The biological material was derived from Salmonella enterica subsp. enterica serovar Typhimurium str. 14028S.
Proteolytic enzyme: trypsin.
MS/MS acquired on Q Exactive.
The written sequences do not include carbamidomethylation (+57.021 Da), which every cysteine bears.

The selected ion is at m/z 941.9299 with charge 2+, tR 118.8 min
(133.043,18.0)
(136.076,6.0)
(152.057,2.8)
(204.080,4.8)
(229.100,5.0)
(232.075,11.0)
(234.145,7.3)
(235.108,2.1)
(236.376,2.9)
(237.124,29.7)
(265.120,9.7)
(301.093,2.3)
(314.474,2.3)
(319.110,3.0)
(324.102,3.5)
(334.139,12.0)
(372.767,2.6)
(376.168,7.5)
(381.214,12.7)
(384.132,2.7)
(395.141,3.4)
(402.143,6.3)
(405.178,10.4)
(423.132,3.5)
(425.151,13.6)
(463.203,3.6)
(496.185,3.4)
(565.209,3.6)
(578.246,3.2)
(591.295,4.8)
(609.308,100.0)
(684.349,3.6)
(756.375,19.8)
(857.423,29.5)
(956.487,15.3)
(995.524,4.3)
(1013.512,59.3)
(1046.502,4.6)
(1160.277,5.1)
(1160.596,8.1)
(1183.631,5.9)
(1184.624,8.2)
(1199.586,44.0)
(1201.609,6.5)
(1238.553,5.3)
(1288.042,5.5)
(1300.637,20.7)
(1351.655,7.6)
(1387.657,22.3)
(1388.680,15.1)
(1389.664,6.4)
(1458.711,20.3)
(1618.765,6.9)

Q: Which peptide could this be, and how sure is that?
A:
1) TYCASTWGVTFPMFSK | 0.99

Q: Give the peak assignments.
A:
| m/z | ion |
|---|---|
| 609.308 | y5 |
| 1013.512 | y9 |
| 1199.586 | y10 |
| 237.124 | a2 |
| 857.423 | y7 |
| 1387.657 | y12 |
| 1300.637 | y11 |
| 1458.711 | y13 |
| 756.375 | y6 |
| 133.043 | imm C(cam) |
| 956.487 | y8 |
| 425.151 | b3 |
| 381.214 | y3 |
| 232.075 | internal-CA |
| 265.120 | b2 |
| 376.168 | internal-FPM |
| 234.145 | y2 |
| 136.076 | imm Y |
| 229.100 | internal-PM |
| 204.080 | internal-CA-28 |
| 591.295 | y5-18 |
| 565.209 | b5-18 |
| 463.203 | internal-PMFS |
| 324.102 | internal-YC |
| 496.185 | b4 |
| 395.141 | internal-YCA |
| 319.110 | internal-CAS |
| 235.108 | internal-FS |

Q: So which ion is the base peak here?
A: m/z 609.308 is assigned as y5, that is, the last 5 residues (PMFSK), charge 1+.

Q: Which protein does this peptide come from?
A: Thioredoxin/glutathione peroxidase BtuE (btuE, A0A0F6B0T0, Salmonella typhimurium), residues 81 to 96 (shared; other genes: 2).